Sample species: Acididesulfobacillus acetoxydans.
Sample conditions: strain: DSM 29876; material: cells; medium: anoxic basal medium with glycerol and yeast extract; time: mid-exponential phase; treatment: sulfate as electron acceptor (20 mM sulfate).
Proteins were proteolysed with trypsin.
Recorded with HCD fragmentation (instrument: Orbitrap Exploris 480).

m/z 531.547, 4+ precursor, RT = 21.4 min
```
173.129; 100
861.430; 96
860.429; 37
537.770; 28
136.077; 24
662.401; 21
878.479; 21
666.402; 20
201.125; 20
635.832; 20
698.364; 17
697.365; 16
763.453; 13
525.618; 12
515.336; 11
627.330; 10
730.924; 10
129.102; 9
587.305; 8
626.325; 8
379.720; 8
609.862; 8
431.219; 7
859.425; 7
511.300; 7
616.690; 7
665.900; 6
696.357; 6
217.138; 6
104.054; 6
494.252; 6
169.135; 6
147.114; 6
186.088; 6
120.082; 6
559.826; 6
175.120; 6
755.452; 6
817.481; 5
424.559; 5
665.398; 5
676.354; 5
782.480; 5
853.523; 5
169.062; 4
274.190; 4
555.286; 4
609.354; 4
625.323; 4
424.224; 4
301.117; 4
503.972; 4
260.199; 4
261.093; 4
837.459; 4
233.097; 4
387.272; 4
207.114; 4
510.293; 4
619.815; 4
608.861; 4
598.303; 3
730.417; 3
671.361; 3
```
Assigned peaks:
175.120: y1
379.720: y7^2
494.252: y10^2
537.770: y11^2
587.305: y12^2
635.832: y13^2
424.224: y13^3
782.480: b8
853.523: b9
424.559: y13^3 isotope
Top candidate: AKGLLALDAPVSGGDVGAREAR
ID confidence: 90%
PTMs: none
Calculated monoisotopic mass: 2122.1495 Da
Explained intensity: 13%
Bond coverage: 7 of 21
From protein: 2-hydroxy-3-oxopropionate reductase (DEACI_1128, A0A8S0Y2A9)
Precursor neutral mass: 2122.159 Da
Stretches of unproven order: A1-D8, G13-D15, V16-A21
Looks chimeric with: SIYADSYLK [z=2] - y1 147.114, b2 201.125, y2 260.199, y4 510.293, y5 625.323, y6 696.357, y7 859.425